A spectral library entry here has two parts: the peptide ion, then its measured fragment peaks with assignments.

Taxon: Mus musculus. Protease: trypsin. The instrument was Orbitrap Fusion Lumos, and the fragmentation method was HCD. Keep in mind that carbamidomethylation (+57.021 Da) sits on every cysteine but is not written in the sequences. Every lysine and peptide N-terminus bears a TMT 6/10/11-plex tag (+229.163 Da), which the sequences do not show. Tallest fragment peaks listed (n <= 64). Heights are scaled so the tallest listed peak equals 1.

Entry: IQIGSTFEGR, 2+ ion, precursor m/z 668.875
> 230.170 / 1.000 [whole tag]
> 1182.621 / 0.429
> 1179.614 / 0.399
> 232.140 / 0.343 [y_2]
> 376.275 / 0.326
> 471.312 / 0.317 [b_2]
> 994.493 / 0.282 [y_9]
> 343.254 / 0.253 [b_1]
> 315.259 / 0.214 [a_1]
> 301.207 / 0.203
> 753.352 / 0.172 [y_7]
> 829.497 / 0.160 [b_6]
> 685.408 / 0.159
> 175.119 / 0.156 [y_1]
> 937.555 / 0.144
> 213.160 / 0.143
> 866.434 / 0.139 [y_8]
> 641.418 / 0.134 [b_4]
> 848.472 / 0.126
> 400.275 / 0.124
> 652.422 / 0.122
> 1107.576 / 0.122
> 1179.695 / 0.118
> 584.397 / 0.117 [b_3]
> 1036.621 / 0.103
> 457.297 / 0.102
> 811.486 / 0.099 [b_6-H2O]
> 504.334 / 0.096
> 1105.607 / 0.095 [b_8]
> 728.452 / 0.094 [b_5]
> 556.365 / 0.091
> 273.212 / 0.086
> 781.465 / 0.084
> 977.467 / 0.082 [y_9-NH3]
> 1181.705 / 0.078
> 756.416 / 0.071
> 158.092 / 0.071 [y_1-NH3]
> 215.114 / 0.070 [y_2-NH3]
> 489.359 / 0.070
> 358.228 / 0.070
> 1178.610 / 0.068
> 961.563 / 0.068
> 372.281 / 0.063
> 659.869 / 0.062 [precursor-H2O 2+]
> 505.296 / 0.061
> 1107.658 / 0.061
> 1164.597 / 0.059
> 976.482 / 0.057 [y_9-H2O]
> 1178.705 / 0.057
> 188.160 / 0.056
> 618.380 / 0.055
> 556.401 / 0.055 [a_3]
> 976.565 / 0.052 [b_7]
> 979.570 / 0.051
> 731.461 / 0.051
> 528.370 / 0.048
> 1162.589 / 0.048
> 241.154 / 0.048
> 710.440 / 0.047 [b_5-H2O]
> 1096.580 / 0.045
> 1161.589 / 0.044
> 120.081 / 0.044 [imm(F)]
> 785.470 / 0.041
> 801.504 / 0.041 [a_6]
Posterior probability: 99%

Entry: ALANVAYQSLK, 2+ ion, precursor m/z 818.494
> 230.170 / 1.000 [whole tag]
> 178.308 / 0.444
> 376.276 / 0.400 [y_1]
> 599.370 / 0.346 [b_4]
> 301.208 / 0.272 [b_1]
> 248.180 / 0.228
> 317.202 / 0.192
> 273.212 / 0.168 [a_1]
> 175.119 / 0.155
> 576.391 / 0.151 [y_3]
> 513.359 / 0.149
> 414.291 / 0.147 [b_2]
> 485.328 / 0.141 [b_3]
> 770.479 / 0.137
> 489.359 / 0.135 [y_2]
> 288.202 / 0.131
> 1204.605 / 0.129
> 635.359 / 0.095
> 769.475 / 0.092 [b_6]
> 660.426 / 0.092
> 939.551 / 0.082
> 698.438 / 0.082 [b_5]
> 960.538 / 0.080
> 136.076 / 0.078 [imm(Y)]
> 670.443 / 0.074 [a_5]
> 932.539 / 0.072 [b_7]
> 1223.696 / 0.071
> 147.113 / 0.067
> 386.296 / 0.066 [a_2]
> 400.275 / 0.065
> 402.292 / 0.065
> 430.285 / 0.064
> 234.144 / 0.063
> 188.160 / 0.061
> 315.260 / 0.060
> 426.291 / 0.060
> 1481.749 / 0.059
> 606.342 / 0.059
> 705.452 / 0.058
> 636.428 / 0.055
> 803.438 / 0.054
> 732.397 / 0.054
> 867.509 / 0.054 [y_5]
> 285.155 / 0.053 [internal ANV]
> 110.071 / 0.051
> 227.102 / 0.051
> 522.276 / 0.049
> 720.109 / 0.047
> 727.882 / 0.047
> 159.092 / 0.046
> 1001.467 / 0.046
> 229.167 / 0.046
> 245.076 / 0.046
> 461.183 / 0.044
> 559.325 / 0.043
> 450.729 / 0.043
> 403.686 / 0.042
> 1125.007 / 0.042
> 201.122 / 0.042
> 404.238 / 0.040
> 207.026 / 0.040
> 157.981 / 0.040
> 185.092 / 0.040
> 186.153 / 0.039
Posterior probability: 99%

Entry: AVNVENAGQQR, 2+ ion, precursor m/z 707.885
> 230.170 / 1.000 [whole tag]
> 1257.634 / 0.953
> 301.207 / 0.766 [b_1]
> 514.318 / 0.705 [b_3]
> 1260.639 / 0.692
> 1259.642 / 0.528
> 742.428 / 0.454 [b_5]
> 1015.490 / 0.447 [y_9]
> 613.386 / 0.416 [b_4]
> 400.275 / 0.415 [b_2]
> 673.336 / 0.394 [y_6]
> 273.212 / 0.362 [a_1]
> 856.471 / 0.346 [b_6]
> 175.119 / 0.344 [y_1]
> 1114.559 / 0.340 [y_10]
> 1185.596 / 0.229
> 286.150 / 0.216 [y_2-NH3]
> 372.280 / 0.207 [a_2]
> 585.391 / 0.203 [a_4]
> 802.379 / 0.202 [y_7]
> 927.510 / 0.178 [b_7]
> 984.529 / 0.174 [b_8]
> 1256.633 / 0.163
> 1084.586 / 0.161 [a_9]
> 699.369 / 0.158 [precursor-NH3 2+]
> 656.310 / 0.157 [y_6-NH3]
> 559.294 / 0.154 [y_5]
> 901.449 / 0.150 [y_8]
> 1242.619 / 0.150
> 1240.607 / 0.142
> 998.465 / 0.142 [y_9-NH3]
> 178.308 / 0.119
> 269.124 / 0.114
> 454.203 / 0.110
> 158.092 / 0.107 [y_1-NH3]
> 488.257 / 0.103 [y_4]
> 331.218 / 0.099
> 268.140 / 0.096
> 214.118 / 0.095 [internal VN]
> 542.794 / 0.092
> 186.087 / 0.091 [internal NA]
> 987.531 / 0.088
> 297.119 / 0.088
> 714.434 / 0.087 [a_5]
> 1112.586 / 0.086 [b_9]
> 486.322 / 0.086 [a_3]
> 380.156 / 0.085
> 186.153 / 0.081
> 1239.612 / 0.076
> 188.160 / 0.074
> 828.475 / 0.071 [a_6]
> 464.259 / 0.068
> 471.231 / 0.066 [y_4-NH3]
> 1001.559 / 0.066
> 698.876 / 0.060 [precursor-H2O 2+]
> 257.124 / 0.060 [internal QQ]
> 437.176 / 0.060
> 542.268 / 0.056 [y_5-NH3]
> 1026.458 / 0.055
> 396.198 / 0.055
> 494.268 / 0.054
> 303.177 / 0.054 [y_2]
> 303.222 / 0.052
> 240.097 / 0.050
Posterior probability: 99%

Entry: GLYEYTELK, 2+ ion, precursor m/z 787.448
> 230.170 / 1.000 [whole tag]
> 376.275 / 0.424 [y_1]
> 503.257 / 0.280
> 287.191 / 0.227 [b_1]
> 156.077 / 0.207
> 692.381 / 0.195 [b_4]
> 1086.536 / 0.194
> 303.177 / 0.188
> 372.281 / 0.188 [a_2]
> 489.360 / 0.183 [y_2]
> 400.276 / 0.181 [b_2]
> 1417.764 / 0.175
> 773.444 / 0.160
> 765.397 / 0.153
> 175.119 / 0.148
> 178.306 / 0.143
> 701.400 / 0.134
> 764.398 / 0.127
> 563.339 / 0.127 [b_3]
> 719.450 / 0.125 [y_4]
> 1419.757 / 0.119
> 248.180 / 0.117
> 630.366 / 0.114
> 301.207 / 0.106
> 957.494 / 0.105
> 772.439 / 0.101
> 587.427 / 0.100
> 388.239 / 0.099
> 273.212 / 0.098
> 856.448 / 0.096
> 1418.734 / 0.092
> 1416.750 / 0.090
> 643.362 / 0.090
> 588.319 / 0.086
> 618.402 / 0.083 [y_3]
> 1199.618 / 0.078
> 136.076 / 0.072 [imm(Y)]
> 1085.536 / 0.070 [b_7]
> 226.118 / 0.068
> 505.297 / 0.067
> 186.153 / 0.065
> 828.450 / 0.064 [a_5 13C]
> 827.448 / 0.064 [a_5]
> 1100.521 / 0.063
> 863.465 / 0.063
> 579.876 / 0.061
> 855.446 / 0.060 [b_5]
> 188.160 / 0.058
> 664.386 / 0.055 [a_4]
> 173.149 / 0.055
> 259.196 / 0.053 [a_1]
> 886.528 / 0.053
> 110.071 / 0.052
> 824.410 / 0.051
> 268.139 / 0.051
> 1274.642 / 0.051
> 945.483 / 0.050
> 536.346 / 0.049
> 446.244 / 0.048
> 557.829 / 0.048
> 938.481 / 0.048 [b_6-H2O]
> 1187.609 / 0.048
> 502.327 / 0.047
> 1068.528 / 0.046
Posterior probability: 99%

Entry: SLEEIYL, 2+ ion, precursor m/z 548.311
> 688.371 / 1.000 [b_4]
> 136.076 / 0.364 [imm(Y)]
> 559.328 / 0.295 [b_3]
> 660.376 / 0.282 [a_4]
> 801.454 / 0.183 [b_5]
> 773.461 / 0.118 [a_5]
> 295.165 / 0.101 [y_2]
> 430.286 / 0.096 [b_2]
> 230.170 / 0.077 [whole tag]
> 317.202 / 0.070 [b_1]
> 531.335 / 0.040 [a_3]
> 447.248 / 0.037
> 402.291 / 0.025 [a_2]
> 249.160 / 0.023
> 520.300 / 0.021
> 758.431 / 0.020
> 132.102 / 0.019 [y_1]
> 178.311 / 0.019
> 178.305 / 0.017
> 278.139 / 0.016
> 757.426 / 0.015
> 376.275 / 0.015
> 670.360 / 0.014 [b_4-H2O]
> 446.244 / 0.013
> 755.452 / 0.013
> 619.295 / 0.012
> 964.516 / 0.012 [b_6]
> 732.381 / 0.012
> 419.253 / 0.011
> 400.275 / 0.011
> 529.317 / 0.011
> 530.323 / 0.011
> 248.180 / 0.010
Posterior probability: 99%